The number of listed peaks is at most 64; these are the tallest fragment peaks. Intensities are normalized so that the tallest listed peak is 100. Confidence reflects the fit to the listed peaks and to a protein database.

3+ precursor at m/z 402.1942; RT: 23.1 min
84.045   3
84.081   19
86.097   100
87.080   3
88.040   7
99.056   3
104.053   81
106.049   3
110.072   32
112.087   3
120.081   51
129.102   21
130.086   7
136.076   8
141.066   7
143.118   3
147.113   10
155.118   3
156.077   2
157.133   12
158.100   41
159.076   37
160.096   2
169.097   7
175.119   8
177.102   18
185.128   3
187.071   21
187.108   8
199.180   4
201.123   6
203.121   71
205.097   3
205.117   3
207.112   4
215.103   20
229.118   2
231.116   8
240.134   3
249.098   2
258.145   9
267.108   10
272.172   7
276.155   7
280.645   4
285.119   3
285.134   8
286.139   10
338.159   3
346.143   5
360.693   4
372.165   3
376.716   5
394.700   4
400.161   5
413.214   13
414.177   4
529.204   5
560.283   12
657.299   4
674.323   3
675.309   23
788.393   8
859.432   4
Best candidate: MVDALN[+0.9840]FHEK [0.99]
Chemical formula: C53H81N13O17S
Explained intensity: 82%
Cleavages seen: 8 of 9
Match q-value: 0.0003
Source protein: Thioredoxin peroxidase (VSAL_I2441, B6EK71)
Protein positions: 157-166
Species: Aliivibrio salmonicida
Neutral mass: 1203.561 Da
Stretches of unproven order: M1-V2
Fragment assignments:
- 84.045: E-H2O immonium
- 84.081: K-NH3 immonium
- 86.097: L/I immonium
- 88.040: D immonium
- 104.053: M immonium
- 110.072: H immonium
- 120.081: F immonium
- 129.102: y1-H2O
- 130.086: y1-NH3
- 147.113: y1
- 157.133: int AL-CO
- 159.076: int DA-CO
- 185.128: int AL
- 187.071: int DA
- 187.108: int VD-CO
- 201.123: int LN[+0.9840]-CO
- 203.121: a2
- 207.112: y3++
- 215.103: int VD
- 229.118: int LN[+0.9840]
- 231.116: b2
- 249.098: int HE-H2O
- 258.145: y2-H2O
- 267.108: int HE
- 276.155: y2
- 280.645: y4++
- 285.134: int FH
- 286.139: int VDA
- 338.159: y5++
- 346.143: b3
- 394.700: y6++
- 400.161: int N[+0.9840]FH
- 413.214: y3
- 414.177: int FHE
- 529.204: int N[+0.9840]FHE
- 560.283: y4
- 657.299: y5-H2O
- 675.309: y5
- 788.393: y6
- 859.432: y7

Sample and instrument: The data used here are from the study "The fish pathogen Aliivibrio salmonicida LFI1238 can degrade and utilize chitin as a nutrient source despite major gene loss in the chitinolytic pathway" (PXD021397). Organism of origin: Aliivibrio salmonicida LFI1238. Protein cleavage by trypsin. Acquired on Q Exactive with HCD.